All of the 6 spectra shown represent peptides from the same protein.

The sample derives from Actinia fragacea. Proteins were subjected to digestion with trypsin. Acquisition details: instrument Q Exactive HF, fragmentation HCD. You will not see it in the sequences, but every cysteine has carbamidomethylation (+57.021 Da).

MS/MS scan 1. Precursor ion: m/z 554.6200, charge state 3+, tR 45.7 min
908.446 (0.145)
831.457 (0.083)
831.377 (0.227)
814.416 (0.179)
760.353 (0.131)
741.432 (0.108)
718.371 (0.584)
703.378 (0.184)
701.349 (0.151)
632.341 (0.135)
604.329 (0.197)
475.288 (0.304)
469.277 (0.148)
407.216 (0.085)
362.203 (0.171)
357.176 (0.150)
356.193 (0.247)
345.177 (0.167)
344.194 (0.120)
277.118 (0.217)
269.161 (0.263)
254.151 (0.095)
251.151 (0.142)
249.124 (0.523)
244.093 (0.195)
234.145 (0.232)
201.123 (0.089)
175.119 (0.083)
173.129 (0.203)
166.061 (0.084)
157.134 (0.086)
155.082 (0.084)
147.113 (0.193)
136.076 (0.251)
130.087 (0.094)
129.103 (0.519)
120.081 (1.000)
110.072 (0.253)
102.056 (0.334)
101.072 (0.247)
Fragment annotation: 147.113 = y1; 234.145 = y2; 362.203 = y3; 475.288 = y4; 604.329 = y5; 718.371 = y6; 831.457 = y7; 760.353 = b6; 129.103 = y1-H2O; 130.087 = y1-NH3; 344.194 = y3-H2O; 345.177 = y3-NH3; 701.349 = y6-NH3; 357.176 = internal LNE; 101.072 = imm. Q; 102.056 = imm. E
Assignment: IKEMEEALNELQSK (confidence 99%)

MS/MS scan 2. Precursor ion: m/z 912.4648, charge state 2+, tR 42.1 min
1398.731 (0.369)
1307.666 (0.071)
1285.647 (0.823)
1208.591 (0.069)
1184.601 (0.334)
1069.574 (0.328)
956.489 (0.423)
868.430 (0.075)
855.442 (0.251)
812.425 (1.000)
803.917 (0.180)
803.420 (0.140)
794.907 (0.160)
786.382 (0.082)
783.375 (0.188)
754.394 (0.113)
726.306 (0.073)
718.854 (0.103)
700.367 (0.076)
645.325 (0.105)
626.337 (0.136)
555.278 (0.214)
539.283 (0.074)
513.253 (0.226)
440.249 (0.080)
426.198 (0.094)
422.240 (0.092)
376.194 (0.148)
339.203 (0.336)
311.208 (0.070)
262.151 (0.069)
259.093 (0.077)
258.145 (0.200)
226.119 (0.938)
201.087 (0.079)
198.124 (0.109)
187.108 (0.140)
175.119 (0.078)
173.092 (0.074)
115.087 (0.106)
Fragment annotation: 175.119 = y1; 262.151 = y2; 376.194 = y3; 513.253 = y4; 626.337 = y5; 754.394 = y6; 855.442 = y7; 956.489 = y8; 1069.574 = y9; 1184.601 = y10; 1285.647 = y11; 1398.731 = y12; 812.425 = y14++; 201.087 = b2; 426.198 = b4; 539.283 = b5; 803.420 = y14-H2O++; 803.917 = y14-NH3++; 173.092 = a2; 198.124 = internal PQ-CO; 226.119 = internal PQ; 339.203 = internal PQI; 440.249 = internal PQIT; 555.278 = internal PQITD
Assignment: AEPQITDLTTQLHNSR (confidence 99%)

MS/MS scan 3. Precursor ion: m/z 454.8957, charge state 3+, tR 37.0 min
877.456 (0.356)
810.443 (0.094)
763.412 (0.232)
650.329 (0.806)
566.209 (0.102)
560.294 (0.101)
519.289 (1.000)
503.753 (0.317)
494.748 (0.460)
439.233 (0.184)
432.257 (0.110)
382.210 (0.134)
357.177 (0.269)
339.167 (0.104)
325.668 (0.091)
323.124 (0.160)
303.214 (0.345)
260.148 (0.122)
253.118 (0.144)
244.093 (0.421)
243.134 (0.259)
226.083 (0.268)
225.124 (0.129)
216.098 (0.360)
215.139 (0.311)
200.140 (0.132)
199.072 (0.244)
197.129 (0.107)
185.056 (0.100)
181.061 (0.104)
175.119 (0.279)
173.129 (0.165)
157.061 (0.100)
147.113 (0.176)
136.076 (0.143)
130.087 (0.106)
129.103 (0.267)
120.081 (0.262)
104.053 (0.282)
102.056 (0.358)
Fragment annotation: 175.119 = y1; 303.214 = y2; 432.257 = y3; 519.289 = y4; 260.148 = y4++; 650.329 = y5; 325.668 = y5++; 763.412 = y6; 382.210 = y6++; 877.456 = y7; 439.233 = y7++; 503.753 = y8++; 560.294 = y9++; 244.093 = b2; 357.177 = b3; 494.748 = y8-H2O++; 226.083 = b2-H2O; 339.167 = b3-H2O; 216.098 = a2; 215.139 = internal EL-CO; 225.124 = internal EL-H2O; 243.134 = internal EL; 102.056 = imm. E; 104.053 = imm. M
Assignment: NELENLMSEKR (confidence 99%)

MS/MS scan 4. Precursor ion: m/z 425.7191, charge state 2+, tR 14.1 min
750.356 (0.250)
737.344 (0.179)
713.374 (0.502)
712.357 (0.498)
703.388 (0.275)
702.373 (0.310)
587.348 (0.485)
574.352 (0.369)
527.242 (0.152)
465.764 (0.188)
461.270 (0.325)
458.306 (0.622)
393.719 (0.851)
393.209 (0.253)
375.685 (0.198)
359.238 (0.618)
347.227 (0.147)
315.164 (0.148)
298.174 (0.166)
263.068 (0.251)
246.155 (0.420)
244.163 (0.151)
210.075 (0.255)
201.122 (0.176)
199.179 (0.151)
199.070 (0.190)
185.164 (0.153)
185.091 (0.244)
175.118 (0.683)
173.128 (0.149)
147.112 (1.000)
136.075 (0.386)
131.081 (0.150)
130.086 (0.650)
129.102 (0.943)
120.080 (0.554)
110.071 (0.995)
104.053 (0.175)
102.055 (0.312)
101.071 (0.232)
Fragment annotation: 147.112 = y1; 347.227 = y3; 461.270 = y4; 574.352 = y5; 703.388 = y6; 129.102 = y1-H2O; 130.086 = y1-NH3; 527.242 = b5-CH4SO; 393.719 = p-CH4SO++; 102.055 = imm. E; 104.053 = imm. M
Assignment: M[Oxidation]EINSLK (confidence 99%)

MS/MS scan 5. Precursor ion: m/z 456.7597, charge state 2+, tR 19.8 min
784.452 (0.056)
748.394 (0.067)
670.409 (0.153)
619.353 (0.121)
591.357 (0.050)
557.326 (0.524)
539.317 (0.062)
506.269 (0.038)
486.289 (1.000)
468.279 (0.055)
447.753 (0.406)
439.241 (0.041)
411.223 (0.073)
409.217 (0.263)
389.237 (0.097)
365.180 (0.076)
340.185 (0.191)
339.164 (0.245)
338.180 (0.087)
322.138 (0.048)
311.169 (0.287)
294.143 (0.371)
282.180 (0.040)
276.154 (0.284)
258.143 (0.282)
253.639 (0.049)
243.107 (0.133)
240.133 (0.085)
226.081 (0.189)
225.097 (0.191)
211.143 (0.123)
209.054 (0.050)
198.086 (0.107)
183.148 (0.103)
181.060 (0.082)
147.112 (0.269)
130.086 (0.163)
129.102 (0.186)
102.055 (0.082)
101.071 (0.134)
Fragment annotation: 147.112 = y1; 276.154 = y2; 389.237 = y3; 486.289 = y4; 557.326 = y5; 670.409 = y6; 784.452 = y7; 243.107 = b2; 129.102 = y1-H2O; 130.086 = y1-NH3; 258.143 = y2-H2O; 468.279 = y4-H2O; 539.317 = y5-H2O; 225.097 = b2-H2O; 226.081 = b2-NH3; 338.180 = b3-H2O; 339.164 = b3-NH3; 409.217 = b4-H2O; 506.269 = b5-H2O; 619.353 = b6-H2O; 748.394 = b7-H2O; 101.071 = a1; 447.753 = p-H2O++; 183.148 = internal PL-CO; 211.143 = internal PL; 282.180 = internal IAP; 340.185 = internal PLE; 411.223 = internal APLE; 102.055 = imm. E
Assignment: QNIAPLEK (confidence 99%)

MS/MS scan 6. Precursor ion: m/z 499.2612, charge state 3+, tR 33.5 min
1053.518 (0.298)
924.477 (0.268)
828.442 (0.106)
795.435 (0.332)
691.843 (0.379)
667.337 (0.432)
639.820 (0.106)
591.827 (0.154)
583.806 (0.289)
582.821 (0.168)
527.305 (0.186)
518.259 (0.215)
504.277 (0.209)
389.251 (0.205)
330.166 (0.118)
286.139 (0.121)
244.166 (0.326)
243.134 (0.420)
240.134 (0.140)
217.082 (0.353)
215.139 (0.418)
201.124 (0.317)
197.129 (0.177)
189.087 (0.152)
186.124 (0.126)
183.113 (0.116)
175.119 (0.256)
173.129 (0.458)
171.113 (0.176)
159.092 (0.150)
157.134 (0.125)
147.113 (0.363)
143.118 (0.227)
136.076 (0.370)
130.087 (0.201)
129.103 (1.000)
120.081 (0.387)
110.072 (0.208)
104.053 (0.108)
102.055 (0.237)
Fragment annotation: 175.119 = y1; 389.251 = y3; 504.277 = y4; 667.337 = y5; 795.435 = y6; 924.477 = y7; 1053.518 = y8; 583.806 = y9++; 691.843 = y11++; 201.124 = b2; 330.166 = b3; 186.124 = y3-H2O++; 518.259 = y8-H2O++; 639.820 = y10-NH3++; 183.113 = b2-H2O; 173.129 = a2; 189.087 = internal SE-CO; 197.129 = internal LT-H2O; 215.139 = internal LT; 217.082 = internal SE; 243.134 = internal EI; 102.055 = imm. E; 136.076 = imm. Y
Assignment: LSEIEEKYDLTR (confidence 99%)

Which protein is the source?
Major antigen-like (LOC116302485, A0A6P8ILG1, Actinia tenebrosa).